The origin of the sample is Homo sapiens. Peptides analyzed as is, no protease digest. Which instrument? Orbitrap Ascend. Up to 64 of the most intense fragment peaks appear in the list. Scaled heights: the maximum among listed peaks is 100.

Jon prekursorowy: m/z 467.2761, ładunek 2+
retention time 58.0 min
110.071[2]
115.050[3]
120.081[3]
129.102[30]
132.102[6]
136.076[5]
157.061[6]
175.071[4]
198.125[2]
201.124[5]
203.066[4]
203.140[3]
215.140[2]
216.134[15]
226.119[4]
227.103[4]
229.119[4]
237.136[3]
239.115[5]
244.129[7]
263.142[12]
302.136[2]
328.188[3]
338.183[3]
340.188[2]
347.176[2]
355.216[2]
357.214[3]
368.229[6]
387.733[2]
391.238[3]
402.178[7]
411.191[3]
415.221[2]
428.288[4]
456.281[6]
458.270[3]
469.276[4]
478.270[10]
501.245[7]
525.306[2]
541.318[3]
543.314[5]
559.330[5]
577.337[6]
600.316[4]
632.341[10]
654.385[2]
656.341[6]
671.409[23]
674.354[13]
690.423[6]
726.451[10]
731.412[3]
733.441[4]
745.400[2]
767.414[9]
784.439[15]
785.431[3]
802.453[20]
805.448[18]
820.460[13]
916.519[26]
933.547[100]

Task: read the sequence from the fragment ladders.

The precursor ion (m/z 467.2761, charge 2+) has a neutral mass of 932.538 Da.

Here is the y series, read from the C-terminus and starting from water plus a proton (19.018):
y1 132.102: +113.084 = L/I
y2 263.142: +131.040 = M
y3 391.238: +128.096 = K
y4 478.270: +87.032 = S
y5 577.337: +99.067 = V
y6 690.423: +113.086 = L/I
y7 805.448: +115.025 = D
Going from the last y ion to the whole peptide (MH+): 128.10 = K

The b series goes from the N-terminus, and its starting value is a proton (1.007):
b2 244.129: +243.122 = a gap, perhaps D + K, or R + S
b3 357.214: +113.085 = L/I
b4 456.281: +99.067 = V
b5 543.314: +87.033 = S
b6 671.409: +128.095 = K
b7 802.453: +131.044 = M
(MH+ - H2O) less the final b ion: 113.08 = L/I

The spectrum matches KDLVSKML, whose calculated mass is 932.536 Da. Telling L from I takes more than these masses.

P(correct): 99%
Annotation: [(132.102, "y1+"), (263.142, "y2+"), (391.238, "y3+"), (478.270, "y4+"), (577.337, "y5+"), (690.423, "y6+"), (805.448, "y7+"), (244.129, "b2+"), (357.214, "b3+"), (456.281, "b4+"), (543.314, "b5+"), (671.409, "b6+"), (802.453, "b7+"), (559.330, "y5-H2O+"), (226.119, "b2-H2O+"), (227.103, "b2-NH3+"), (340.188, "b3-NH3+"), (525.306, "b5-H2O+"), (654.385, "b6-NH3+"), (784.439, "b7-H2O+"), (216.134, "a2+"), (428.288, "a4+"), (458.270, "parent-H2O++"), (933.547, "parent+"), (328.188, "int DLV"), (347.176, "int SKM"), (415.221, "int DLVS")]